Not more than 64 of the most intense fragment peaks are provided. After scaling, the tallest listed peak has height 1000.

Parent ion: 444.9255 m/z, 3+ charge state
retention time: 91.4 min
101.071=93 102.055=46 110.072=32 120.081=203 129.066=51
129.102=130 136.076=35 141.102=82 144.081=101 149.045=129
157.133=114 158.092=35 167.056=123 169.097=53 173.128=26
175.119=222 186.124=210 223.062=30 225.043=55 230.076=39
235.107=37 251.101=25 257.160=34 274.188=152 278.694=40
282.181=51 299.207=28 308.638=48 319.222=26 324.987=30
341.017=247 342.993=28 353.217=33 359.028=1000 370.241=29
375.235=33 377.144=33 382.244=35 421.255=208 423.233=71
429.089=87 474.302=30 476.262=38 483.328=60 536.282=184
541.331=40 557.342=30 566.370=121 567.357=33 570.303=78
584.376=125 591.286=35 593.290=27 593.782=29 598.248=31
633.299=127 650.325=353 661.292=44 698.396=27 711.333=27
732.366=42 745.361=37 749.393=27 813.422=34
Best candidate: (+57.02)-AIKLTVNDFVR
ID confidence: likely, 80%
Next best: AIK(+57.02)LTVNDFVR (long shot, 5%)
The peaks do not settle the modification site.
Fragment annotation, assuming the first:
| m/z | ion |
|---|---|
| 175.12 | y1 |
| 274.19 | y2 |
| 421.26 | y3 |
| 536.28 | y4 |
| 650.33 | y5 |
| 749.39 | y6 |
| 129.07 | b1 |
| 370.24 | b3 |
| 483.33 | b4 |
| 584.38 | b5 |
| 158.09 | y1-NH3 |
| 257.16 | y2-NH3 |
| 633.30 | y5-NH3 |
| 732.37 | y6-NH3 |
| 353.22 | b3-NH3 |
| 566.37 | b5-H2O |
| 101.07 | a1 |
| 377.14 | int(NDF) |
| 120.08 | imm. F |

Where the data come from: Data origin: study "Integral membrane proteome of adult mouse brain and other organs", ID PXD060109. Species of origin: Mus musculus. Proteolysis was carried out with trypsin.